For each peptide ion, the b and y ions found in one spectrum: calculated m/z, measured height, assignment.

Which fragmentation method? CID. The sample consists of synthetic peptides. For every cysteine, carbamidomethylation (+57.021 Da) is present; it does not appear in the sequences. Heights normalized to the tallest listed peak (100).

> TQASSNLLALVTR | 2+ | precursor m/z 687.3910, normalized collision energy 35
	230.114 / 19 b(2)
	276.167 / 18 y(2)
	301.151 / 11 b(3)
	375.235 / 34 y(3)
	388.183 / 3 b(4)
	393.266 / 1 y(7) 2+
	450.287 / 1 y(8) 2+
	475.215 / 1 b(5)
	488.319 / 39 y(4)
	537.319 / 1 y(10) 2+
	559.356 / 46 y(5)
	589.258 / 3 b(6)
	636.867 / 2 y(12) 2+
	672.440 / 41 y(6)
	702.342 / 8 b(7)
	785.524 / 15 y(7)
	815.426 / 12 b(8)
	886.463 / 13 b(9)
	899.567 / 18 y(8)
	986.599 / 22 y(9)
	999.547 / 18 b(10)
	1073.631 / 44 y(10)
	1098.615 / 15 b(11)
	1144.668 / 100 y(11)
	1199.663 / 3 b(12)
	1272.727 / 1 y(12)

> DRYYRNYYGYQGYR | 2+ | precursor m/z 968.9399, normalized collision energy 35
	272.135 / 1 b(2)
	338.182 / 1 y(2)
	395.204 / 1 y(3)
	435.199 / 1 b(3)
	516.238 / 1 b(7) 2+
	523.262 / 1 y(4)
	535.241 / 1 y(8) 2+
	592.262 / 1 y(9) 2+
	598.262 / 1 b(4)
	626.281 / 1 b(9) 2+
	670.313 / 1 y(10) 2+
	686.326 / 1 y(5)
	743.347 / 1 y(6)
	751.844 / 1 y(11) 2+
	754.363 / 2 b(5)
	800.352 / 1 b(12) 2+
	833.376 / 14 y(12) 2+
	868.406 / 2 b(6)
	881.884 / 44 b(13) 2+
	906.410 / 3 y(7)
	911.426 / 100 y(13) 2+
	1031.469 / 1 b(7)
	1069.474 / 2 y(8)
	1183.517 / 3 y(9)
	1194.533 / 1 b(8)
	1251.554 / 1 b(9)
	1339.618 / 1 y(10)
	1414.617 / 1 b(10)
	1502.681 / 1 y(11)
	1542.676 / 1 b(11)
	1599.698 / 1 b(12)
	1665.745 / 1 y(12)
	1762.761 / 1 b(13)

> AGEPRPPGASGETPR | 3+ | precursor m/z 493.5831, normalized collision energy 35
	175.119 / 1 y(1)
	187.113 / 3 y(3) 2+
	251.635 / 1 y(4) 2+
	256.135 / 1 b(5) 2+
	258.108 / 18 b(3)
	272.172 / 2 y(2)
	280.145 / 1 y(5) 2+
	304.661 / 1 b(6) 2+
	323.661 / 5 y(6) 2+
	353.188 / 1 b(7) 2+
	355.161 / 1 b(4)
	359.180 / 1 y(7) 2+
	373.219 / 5 y(3)
	381.698 / 1 b(8) 2+
	387.691 / 1 y(8) 2+
	417.217 / 4 b(9) 2+
	436.217 / 1 y(9) 2+
	460.733 / 8 b(10) 2+
	484.743 / 5 y(10) 2+
	489.244 / 1 b(11) 2+
	502.262 / 3 y(4)
	511.262 / 1 b(5)
	553.765 / 3 b(12) 2+
	559.283 / 8 y(5)
	562.794 / 1 y(11) 2+
	604.289 / 1 b(13) 2+
	608.315 / 1 b(6)
	611.320 / 100 y(12) 2+
	646.315 / 4 y(6)
	652.815 / 1 b(14) 2+
	675.842 / 5 y(13) 2+
	704.352 / 7 y(14) 2+
	705.368 / 2 b(7)
	717.353 / 1 y(7)
	762.389 / 1 b(8)
	774.374 / 1 y(8)
	833.426 / 3 b(9)
	871.427 / 1 y(9)
	920.458 / 1 b(10)
	968.480 / 1 y(10)
	977.480 / 1 b(11)

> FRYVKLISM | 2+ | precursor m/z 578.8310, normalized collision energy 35
	237.090 / 47 y(2)
	296.180 / 1 y(5) 2+
	304.177 / 7 b(2)
	347.705 / 2 b(5) 2+
	350.174 / 8 y(3)
	404.247 / 36 b(6) 2+
	427.246 / 1 y(7) 2+
	460.789 / 100 b(7) 2+
	463.258 / 4 y(4)
	467.240 / 3 b(3)
	504.305 / 26 b(8) 2+
	566.309 / 49 b(4)
	591.353 / 9 y(5)
	690.422 / 2 y(6)
	694.404 / 61 b(5)
	807.488 / 49 b(6)
	853.485 / 7 y(7)
	920.572 / 76 b(7)
	1007.604 / 3 b(8)
	1009.586 / 1 y(8)

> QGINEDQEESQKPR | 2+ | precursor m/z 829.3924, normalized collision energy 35
	272.172 / 45 y(2)
	299.171 / 6 b(3)
	400.267 / 28 y(3)
	413.214 / 2 b(4)
	437.225 / 1 y(7) 2+
	501.254 / 14 y(8) 2+
	528.325 / 10 y(4)
	542.257 / 2 b(5)
	558.768 / 11 y(9) 2+
	615.357 / 75 y(5)
	623.289 / 13 y(10) 2+
	657.284 / 30 b(6)
	680.310 / 32 y(11) 2+
	736.852 / 22 y(12) 2+
	742.337 / 1 b(13) 2+
	744.400 / 38 y(6)
	765.363 / 51 y(13) 2+
	785.342 / 6 b(7)
	873.442 / 30 y(7)
	914.385 / 5 b(8)
	1001.501 / 100 y(8)
	1043.428 / 11 b(9)
	1116.528 / 54 y(9)
	1130.460 / 2 b(10)
	1245.571 / 16 y(10)
	1258.518 / 7 b(11)
	1359.614 / 20 y(11)
	1386.613 / 15 b(12)
	1472.698 / 1 y(12)

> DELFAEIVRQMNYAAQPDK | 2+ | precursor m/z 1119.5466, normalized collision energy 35
	358.161 / 2 b(3)
	359.193 / 39 y(3)
	487.251 / 5 y(4)
	505.229 / 3 b(4)
	519.240 / 1 y(9) 2+
	537.285 / 1 b(9) 2+
	558.288 / 13 y(5)
	576.266 / 3 b(5)
	583.269 / 1 y(10) 2+
	601.314 / 2 b(10) 2+
	629.325 / 17 y(6)
	661.320 / 2 y(11) 2+
	666.834 / 1 b(11) 2+
	705.309 / 6 b(6)
	710.854 / 2 y(12) 2+
	723.856 / 2 b(12) 2+
	767.396 / 8 y(13) 2+
	792.389 / 13 y(7)
	805.388 / 15 b(13) 2+
	818.393 / 6 b(7)
	831.917 / 7 y(14) 2+
	840.906 / 5 b(14) 2+
	867.436 / 7 y(15) 2+
	876.425 / 5 b(15) 2+
	906.432 / 15 y(8)
	917.461 / 5 b(8)
	940.970 / 7 y(16) 2+
	988.980 / 4 b(17) 2+
	1037.472 / 10 y(9)
	1046.494 / 3 b(18) 2+
	1062.033 / 78 y(18) 2+
	1073.563 / 19 b(9)
	1165.531 / 6 y(10)
	1201.621 / 10 b(10)
	1321.632 / 14 y(11)
	1332.662 / 24 b(11)
	1420.700 / 10 y(12)
	1446.705 / 20 b(12)
	1533.784 / 6 y(13)
	1609.768 / 22 b(13)
	1662.827 / 3 y(14)
	1680.805 / 23 b(14)
	1733.864 / 4 y(15)
	1751.842 / 31 b(15)
	1879.901 / 82 b(16)
	1880.932 / 100 y(16)
	1976.953 / 1 b(17)
	1994.016 / 1 y(17)

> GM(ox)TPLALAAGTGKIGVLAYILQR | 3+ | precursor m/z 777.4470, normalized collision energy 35
	265.176 / 1 y(4) 2+
	303.178 / 11 y(2)
	306.112 / 5 b(3)
	382.227 / 1 y(6) 2+
	403.165 / 4 b(4)
	416.262 / 12 y(3)
	488.303 / 4 y(8) 2+
	516.249 / 6 b(5)
	529.346 / 20 y(4)
	573.356 / 7 y(10) 2+
	587.286 / 13 b(6)
	637.403 / 7 y(11) 2+
	665.914 / 24 y(12) 2+
	678.371 / 22 b(15) 2+
	692.409 / 63 y(5)
	700.370 / 41 b(7)
	716.438 / 19 y(13) 2+
	744.948 / 30 y(14) 2+
	763.446 / 91 y(6)
	784.447 / 3 b(17) 2+
	815.986 / 13 y(16) 2+
	842.444 / 9 b(9)
	872.528 / 18 y(17) 2+
	876.530 / 26 y(7)
	899.466 / 7 b(10)
	901.498 / 19 b(19) 2+
	908.046 / 8 y(18) 2+
	958.040 / 16 b(20) 2+
	964.588 / 18 y(19) 2+
	975.599 / 10 y(8)
	1000.513 / 7 b(11)
	1013.115 / 100 y(20) 2+
	1014.582 / 45 b(21) 2+
	1032.620 / 17 y(9)
	1057.535 / 5 b(12)
	1063.638 / 48 y(21) 2+
	1078.611 / 21 b(22) 2+
	1145.704 / 4 y(10)
	1185.630 / 4 b(13)
	1273.799 / 1 y(11)
	1298.714 / 3 b(14)
	1330.821 / 1 y(12)
	1355.735 / 1 b(15)
	1454.804 / 1 b(16)
	1567.888 / 1 b(17)

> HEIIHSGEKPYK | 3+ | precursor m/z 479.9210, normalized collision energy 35
	147.113 / 6 y(1)
	155.592 / 1 y(2) 2+
	204.118 / 2 y(3) 2+
	247.142 / 1 b(4) 2+
	267.109 / 30 b(2)
	268.166 / 6 y(4) 2+
	310.176 / 4 y(2)
	315.672 / 80 b(5) 2+
	359.188 / 51 b(6) 2+
	361.198 / 3 y(6) 2+
	380.193 / 21 b(3)
	387.698 / 5 b(7) 2+
	404.714 / 54 y(7) 2+
	407.229 / 28 y(3)
	452.220 / 28 b(8) 2+
	493.277 / 69 b(4)
	516.267 / 15 b(9) 2+
	529.785 / 4 y(9) 2+
	535.324 / 18 y(4)
	586.327 / 58 y(10) 2+
	630.336 / 25 b(5)
	646.325 / 100 b(11) 2+
	650.848 / 62 y(11) 2+
	664.366 / 5 y(5)
	717.368 / 2 b(6)
	721.388 / 22 y(6)
	774.389 / 4 b(7)
	808.420 / 68 y(7)
	903.432 / 3 b(8)
	945.479 / 4 y(8)
	1031.527 / 6 b(9)

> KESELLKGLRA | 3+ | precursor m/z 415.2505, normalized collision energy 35
	129.576 / 1 b(2) 2+
	173.092 / 1 b(3) 2+
	208.634 / 1 y(4) 2+
	246.156 / 1 y(2)
	258.145 / 3 b(2)
	272.682 / 11 y(5) 2+
	329.224 / 4 y(6) 2+
	345.177 / 11 b(3)
	350.697 / 1 b(6) 2+
	359.240 / 2 y(3)
	385.766 / 30 y(7) 2+
	416.262 / 1 y(4)
	443.256 / 2 b(8) 2+
	450.287 / 2 y(8) 2+
	474.219 / 4 b(4)
	493.803 / 30 y(9) 2+
	499.798 / 2 b(9) 2+
	544.357 / 17 y(5)
	558.325 / 100 y(10) 2+
	577.848 / 5 b(10) 2+
	587.304 / 5 b(5)
	657.441 / 1 y(6)
	700.388 / 10 b(6)

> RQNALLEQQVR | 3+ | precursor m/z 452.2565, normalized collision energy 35
	143.087 / 1 b(2) 2+
	175.119 / 23 y(1)
	200.109 / 1 b(3) 2+
	201.627 / 1 y(3) 2+
	235.627 / 13 b(4) 2+
	265.656 / 10 y(4) 2+
	274.187 / 34 y(2)
	285.167 / 1 b(2)
	292.169 / 39 b(5) 2+
	330.177 / 29 y(5) 2+
	348.711 / 62 b(6) 2+
	386.719 / 53 y(6) 2+
	399.210 / 14 b(3)
	402.246 / 32 y(3)
	413.233 / 59 b(7) 2+
	443.261 / 9 y(7) 2+
	470.247 / 51 b(4)
	477.262 / 18 b(8) 2+
	478.780 / 1 y(8) 2+
	530.305 / 72 y(4)
	541.291 / 35 b(9) 2+
	583.331 / 100 b(5)
	590.825 / 46 b(10) 2+
	659.347 / 78 y(5)
	696.415 / 37 b(6)
	772.431 / 47 y(6)
	825.458 / 8 b(7)
	885.515 / 2 y(7)
	953.516 / 1 b(8)
	956.552 / 1 y(8)
	1081.575 / 1 b(9)

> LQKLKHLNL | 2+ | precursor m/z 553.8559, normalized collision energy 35
	242.150 / 32 b(2)
	242.168 / 32 b(4) 2+
	246.145 / 10 y(2)
	306.216 / 1 b(5) 2+
	359.229 / 6 y(3)
	369.237 / 1 y(6) 2+
	370.245 / 13 b(3)
	374.745 / 1 b(6) 2+
	431.287 / 13 b(7) 2+
	433.285 / 27 y(7) 2+
	483.329 / 28 b(4)
	488.309 / 100 b(8) 2+
	496.288 / 39 y(4)
	497.314 / 67 y(8) 2+
	611.424 / 19 b(5)
	624.383 / 25 y(5)
	737.467 / 36 y(6)
	748.483 / 5 b(6)
	861.567 / 30 b(7)
	865.562 / 68 y(7)
	975.610 / 1 b(8)
	993.620 / 1 y(8)